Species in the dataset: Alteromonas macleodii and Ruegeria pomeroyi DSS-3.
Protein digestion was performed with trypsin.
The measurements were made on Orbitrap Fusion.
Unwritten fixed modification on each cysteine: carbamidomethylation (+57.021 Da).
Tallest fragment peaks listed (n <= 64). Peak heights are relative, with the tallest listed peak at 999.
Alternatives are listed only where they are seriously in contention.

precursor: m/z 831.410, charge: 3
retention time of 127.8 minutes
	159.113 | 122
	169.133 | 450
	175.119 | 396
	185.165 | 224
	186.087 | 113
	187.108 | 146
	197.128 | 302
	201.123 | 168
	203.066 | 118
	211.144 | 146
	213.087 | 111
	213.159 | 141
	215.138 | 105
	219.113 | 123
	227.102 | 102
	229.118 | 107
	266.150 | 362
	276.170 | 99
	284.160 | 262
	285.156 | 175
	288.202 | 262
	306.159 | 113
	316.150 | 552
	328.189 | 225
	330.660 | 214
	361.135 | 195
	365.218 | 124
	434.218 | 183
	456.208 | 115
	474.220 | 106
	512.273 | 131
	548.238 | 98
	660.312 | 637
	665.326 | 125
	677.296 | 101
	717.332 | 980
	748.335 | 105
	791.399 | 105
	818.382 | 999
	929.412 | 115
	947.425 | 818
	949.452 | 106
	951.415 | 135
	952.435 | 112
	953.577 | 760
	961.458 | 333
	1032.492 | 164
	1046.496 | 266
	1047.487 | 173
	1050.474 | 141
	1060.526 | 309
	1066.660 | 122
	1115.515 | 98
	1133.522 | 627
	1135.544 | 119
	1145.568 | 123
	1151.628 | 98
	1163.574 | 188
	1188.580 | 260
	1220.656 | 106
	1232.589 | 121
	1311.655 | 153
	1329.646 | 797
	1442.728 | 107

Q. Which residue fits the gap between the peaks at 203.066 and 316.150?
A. The step is 113.084; leucine or isoleucine (L/I) has residue mass 113.084 and matches it.

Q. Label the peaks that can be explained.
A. y1 at 175.12; y2 at 306.16; y3 at 434.22; y5 at 660.31; y5 2+ at 330.66; y6 at 717.33; y7 at 818.38; y8 at 947.43; y8 2+ at 474.22; y9 at 1046.50; y10 at 1133.52; y11 at 1232.59; y12 at 1329.65; y12 2+ at 665.33; y13 at 1442.73; b2 at 203.07; b3 at 316.15; b5 at 548.24; b9 at 951.42; b11 at 1163.57; y8-H2O at 929.41; y10-H2O at 1115.52; y15-NH3 2+ at 791.40; b6-H2O at 677.30; b7-H2O at 748.34; internal VS-CO at 159.11; internal PV-CO at 169.13; internal VL-CO at 185.17; internal QG at 186.09; internal VS at 187.11; internal PV at 197.13; internal DL-CO at 201.12; internal LP at 211.14; internal VL at 213.16; internal FA at 219.11; internal PE at 227.10; internal DL at 229.12; internal PVS-H2O at 266.15; internal PVS at 284.16; internal QGV at 285.16; internal PVSVE at 512.27

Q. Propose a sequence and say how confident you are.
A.
1) SDLMTFAQGVLPVSVETGPEQMR	almost certain

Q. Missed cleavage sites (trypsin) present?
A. Missed sites: 0.

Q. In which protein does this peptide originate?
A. OmpA family protein (SPO1462, Q5LTF2, Ruegeria pomeroyi), residues 39 to 61.